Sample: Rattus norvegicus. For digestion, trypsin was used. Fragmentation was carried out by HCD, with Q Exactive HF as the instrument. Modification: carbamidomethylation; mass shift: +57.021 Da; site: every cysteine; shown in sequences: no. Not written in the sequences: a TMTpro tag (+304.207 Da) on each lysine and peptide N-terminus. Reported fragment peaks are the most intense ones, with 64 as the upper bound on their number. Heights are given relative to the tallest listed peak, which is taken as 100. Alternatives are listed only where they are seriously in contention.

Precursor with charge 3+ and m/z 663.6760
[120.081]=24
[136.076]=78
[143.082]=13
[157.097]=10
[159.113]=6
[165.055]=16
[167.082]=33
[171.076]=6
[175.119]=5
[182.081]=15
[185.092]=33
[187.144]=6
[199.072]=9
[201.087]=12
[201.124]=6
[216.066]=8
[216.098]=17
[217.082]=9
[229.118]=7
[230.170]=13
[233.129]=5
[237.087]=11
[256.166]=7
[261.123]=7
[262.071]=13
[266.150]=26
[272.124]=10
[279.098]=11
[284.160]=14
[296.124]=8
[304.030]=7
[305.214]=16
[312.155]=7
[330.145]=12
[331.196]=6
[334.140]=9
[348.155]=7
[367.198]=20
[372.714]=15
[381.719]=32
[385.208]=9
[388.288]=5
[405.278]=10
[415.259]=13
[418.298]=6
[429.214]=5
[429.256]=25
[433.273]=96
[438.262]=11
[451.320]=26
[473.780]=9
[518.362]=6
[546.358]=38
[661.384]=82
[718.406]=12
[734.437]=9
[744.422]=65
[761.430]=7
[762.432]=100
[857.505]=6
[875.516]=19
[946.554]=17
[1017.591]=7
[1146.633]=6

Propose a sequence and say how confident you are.
QIDTLAAEYPSVTNY
Confidence in the match: 99%

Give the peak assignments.
182.081 (y1 +Y); 296.124 (y2 +N); 433.273 (b1 +Q); 546.358 (b2 +I); 661.384 (b3 +D); 762.432 (b4 +T); 875.516 (b5 +L); 946.554 (b6 +A); 1017.591 (b7 +A); 1146.633 (b8 +E); 279.098 (y2-NH3); 744.422 (b4-H2O); 857.505 (b5-H2O); 405.278 (a1); 518.362 (a2); 734.437 (a4); 143.082 (AA internal); 157.097 (PS-CO internal); 167.082 (PS-H2O internal); 185.092 (PS internal); 199.072 (DT-H2O internal); 201.087 (AE internal); 201.124 (VT internal); 216.098 (TN internal); 217.082 (DT internal); 229.118 (ID internal); 233.129 (YP-CO internal); 256.166 (LAA internal); 261.123 (YP internal); 266.150 (PSV-H2O internal); 272.124 (AAE internal); 284.160 (PSV internal); 330.145 (YPS-H2O internal); 348.155 (YPS internal); 385.208 (LAAE internal); 136.076 (imm(Y)); 305.214 (tag ion)

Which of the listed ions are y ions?
y1 and y2.